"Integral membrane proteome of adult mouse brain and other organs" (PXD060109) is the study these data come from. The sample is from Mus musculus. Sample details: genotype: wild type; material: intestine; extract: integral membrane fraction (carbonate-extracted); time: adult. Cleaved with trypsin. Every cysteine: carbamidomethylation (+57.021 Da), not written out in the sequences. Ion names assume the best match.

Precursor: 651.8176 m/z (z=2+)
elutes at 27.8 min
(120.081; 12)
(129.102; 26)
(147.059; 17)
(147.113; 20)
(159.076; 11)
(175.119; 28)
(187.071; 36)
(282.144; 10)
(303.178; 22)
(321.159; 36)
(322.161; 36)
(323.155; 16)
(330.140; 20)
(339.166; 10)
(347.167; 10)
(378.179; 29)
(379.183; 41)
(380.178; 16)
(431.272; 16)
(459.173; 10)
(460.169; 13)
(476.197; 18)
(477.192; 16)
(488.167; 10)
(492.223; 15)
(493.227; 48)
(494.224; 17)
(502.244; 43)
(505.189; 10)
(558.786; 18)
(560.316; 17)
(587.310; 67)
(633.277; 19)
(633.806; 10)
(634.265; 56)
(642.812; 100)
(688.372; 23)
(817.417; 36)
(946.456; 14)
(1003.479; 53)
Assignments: y1 at 175.12; y3 at 303.18; y4 at 431.27; y5 at 560.32; y6 at 688.37; y7 at 817.42; y8 at 946.46; y9 at 1003.48; y9^2 at 502.24; y10^2 at 558.79; b2 at 187.07; b3-H2O at 282.14; b4-H2O at 339.17; b9-NH3^2 at 492.22; a2 at 159.08; parent-H2O^2 at 642.81
Sequence: EGLGEEQEKGAR (99%)
Formula: C52H87N17O22
Precursor error: -0.4 ppm
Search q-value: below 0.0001
Order taken from the database: E1-G2, G10-A11